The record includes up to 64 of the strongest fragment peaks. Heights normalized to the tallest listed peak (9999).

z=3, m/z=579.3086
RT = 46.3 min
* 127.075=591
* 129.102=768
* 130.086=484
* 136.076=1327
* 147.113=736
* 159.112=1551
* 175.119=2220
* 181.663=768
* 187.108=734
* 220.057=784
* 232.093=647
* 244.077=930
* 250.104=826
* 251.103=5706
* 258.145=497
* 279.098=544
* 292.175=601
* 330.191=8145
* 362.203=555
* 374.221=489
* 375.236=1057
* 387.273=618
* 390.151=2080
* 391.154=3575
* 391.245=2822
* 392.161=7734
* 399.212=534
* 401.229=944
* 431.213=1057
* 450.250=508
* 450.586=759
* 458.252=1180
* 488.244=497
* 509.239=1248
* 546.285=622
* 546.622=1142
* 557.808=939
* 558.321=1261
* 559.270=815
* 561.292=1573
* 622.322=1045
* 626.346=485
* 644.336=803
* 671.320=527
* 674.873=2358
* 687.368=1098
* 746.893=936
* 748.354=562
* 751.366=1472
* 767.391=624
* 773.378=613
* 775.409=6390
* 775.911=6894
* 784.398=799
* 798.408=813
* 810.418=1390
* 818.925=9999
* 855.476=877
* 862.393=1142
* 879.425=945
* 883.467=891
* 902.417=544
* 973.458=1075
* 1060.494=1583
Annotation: 175.12 -> y1 | 387.27 -> y3 | 557.81 -> y9++ | 626.35 -> y10++ | 674.87 -> y11++ | 746.89 -> y13++ | 775.41 -> y14++ | 818.93 -> y15++ | 187.11 -> b2 | 546.29 -> b11++ | 810.42 -> y15-NH3++ | 159.11 -> a2 | 775.91 -> y14++ isotope
Assignment: VSGGSPHAIREEELVR
Match probability: 99%
Modifications: none
Formula: C73H122N24O25
Calculated mass: 1734.9013 Da
Mass error: +1.5 ppm
Matched intensity: 34%
Bonds covered: 9 of 15
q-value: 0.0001
Protein's organism: Mycobacterium tuberculosis
Order taken from the database: G4-S5, A8-E11, L14-V15
Likely co-fragmented peptide: DYQELM(+15.99)NTK, charge 2, m/z 579.26; its peaks: 147.11 -> y1 | 279.10 -> b2 | 362.20 -> y3 | 509.24 -> y4 | 622.32 -> y5 | 751.37 -> y6 | 879.43 -> y7

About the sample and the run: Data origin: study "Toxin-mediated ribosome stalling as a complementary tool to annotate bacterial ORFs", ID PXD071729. The analysed material came from Mycobacterium tuberculosis H37Rv. Digestion protease: trypsin. MS instrument: Orbitrap Eclipse.